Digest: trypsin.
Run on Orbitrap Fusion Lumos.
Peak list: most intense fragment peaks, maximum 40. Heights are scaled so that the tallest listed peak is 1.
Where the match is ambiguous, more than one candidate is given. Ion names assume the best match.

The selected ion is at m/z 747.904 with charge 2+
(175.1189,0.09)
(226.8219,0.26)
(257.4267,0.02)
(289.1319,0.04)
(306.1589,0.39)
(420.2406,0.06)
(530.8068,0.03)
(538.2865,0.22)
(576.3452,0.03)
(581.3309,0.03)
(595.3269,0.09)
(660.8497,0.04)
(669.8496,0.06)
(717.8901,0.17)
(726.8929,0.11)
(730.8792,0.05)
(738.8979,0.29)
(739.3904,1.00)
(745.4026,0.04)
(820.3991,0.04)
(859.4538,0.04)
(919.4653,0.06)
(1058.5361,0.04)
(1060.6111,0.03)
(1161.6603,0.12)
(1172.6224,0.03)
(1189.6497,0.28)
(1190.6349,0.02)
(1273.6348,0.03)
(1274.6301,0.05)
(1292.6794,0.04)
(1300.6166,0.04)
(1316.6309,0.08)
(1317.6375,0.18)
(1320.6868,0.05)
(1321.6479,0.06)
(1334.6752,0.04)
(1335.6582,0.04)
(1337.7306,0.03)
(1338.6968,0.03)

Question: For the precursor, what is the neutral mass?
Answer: 1493.793 Da; that is (m/z − 1.00728) times 2.

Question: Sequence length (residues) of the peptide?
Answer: 10 residues long.

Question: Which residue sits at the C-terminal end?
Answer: R = arginine.

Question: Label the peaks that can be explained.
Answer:
- 175.1189: y1
- 289.1319: y2-NH3
- 306.1589: y2
- 420.2406: b1
- 530.8068: b7²⁺
- 538.2865: y9²⁺
- 576.3452: b2
- 595.3269: b8²⁺
- 660.8497: b9²⁺
- 738.8979: prec-H2O²⁺
- 739.3904: prec-NH3²⁺
- 820.3991: y7
- 859.4538: b5-NH3
- 919.4653: y8
- 1058.5361: y9-NH3
- 1060.6111: b7
- 1161.6603: a8
- 1172.6224: b8-NH3
- 1189.6497: b8
- 1320.6868: b9

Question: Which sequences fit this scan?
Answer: [TMTpro]-DRVNSIAEMR
Posterior probability: 99%

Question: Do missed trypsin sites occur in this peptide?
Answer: 1 (after R2).

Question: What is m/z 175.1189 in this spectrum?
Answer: The annotation at m/z 175.1189 is y1, which stands for the last residue (R), charge 1+.